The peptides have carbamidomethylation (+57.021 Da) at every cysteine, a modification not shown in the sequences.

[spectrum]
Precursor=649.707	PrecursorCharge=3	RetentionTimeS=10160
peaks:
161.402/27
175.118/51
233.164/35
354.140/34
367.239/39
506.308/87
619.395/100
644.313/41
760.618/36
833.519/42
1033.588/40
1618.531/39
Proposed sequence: AALNALNVFAETLLFLAR
Conf.: very likely, 90%
Mods: none; Bonds covered: 5 of 17; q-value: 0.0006; Precursor neutral mass: 1946.099 Da; Residues whose order the peaks leave open: A1-F9, A10-E11, T12-L13, F15-A17
Fragment annotation: 175.118 y1+, 506.308 y4+, 619.395 y5+, 833.519 y7+, 1033.588 y9+

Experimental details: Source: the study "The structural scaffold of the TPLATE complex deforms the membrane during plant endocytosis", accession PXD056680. The sample comes from Arabidopsis thaliana. enzyme=trypsin.